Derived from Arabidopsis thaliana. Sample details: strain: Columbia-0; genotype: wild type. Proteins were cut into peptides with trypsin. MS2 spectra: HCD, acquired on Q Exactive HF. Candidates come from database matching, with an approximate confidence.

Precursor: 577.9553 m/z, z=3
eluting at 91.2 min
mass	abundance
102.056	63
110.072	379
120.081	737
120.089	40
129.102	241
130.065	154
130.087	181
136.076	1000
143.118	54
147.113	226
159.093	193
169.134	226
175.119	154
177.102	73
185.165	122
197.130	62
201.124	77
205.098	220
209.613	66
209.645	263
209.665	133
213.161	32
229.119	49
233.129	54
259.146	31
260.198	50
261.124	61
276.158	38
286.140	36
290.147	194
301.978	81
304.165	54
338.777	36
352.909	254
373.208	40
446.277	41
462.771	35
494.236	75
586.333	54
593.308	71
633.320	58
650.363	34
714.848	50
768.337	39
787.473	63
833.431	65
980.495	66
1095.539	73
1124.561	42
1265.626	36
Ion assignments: imm Y 136.076, imm F 120.081, y1-H2O 129.102, y1 147.113, b2 205.098, imm W 159.093, y1-NH3 130.087, int. LD-CO 201.124, a2 177.102, y9 1095.539, y8 980.495, y7 833.431, imm E 102.056, y11^2+ 633.320, y5 586.333, b3 304.165, y12^2+ 714.848, int. LD 229.119, y3 373.208, y2 276.158, y11 1265.626, int. GLD 286.140
First choice: FGVYGLDFGW[+3.9949]GRPEK (good)
Mods: oxidation to kynurenine on W10; Chemical formula: C82H114N20O22; Mass error: +1.4 ppm; Cleavages seen: 10 of 14; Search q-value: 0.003; Precursor neutral mass: 1730.844 Da; Stretches of unproven order: F1-G2, G5-L6, G9-W10, G11-R12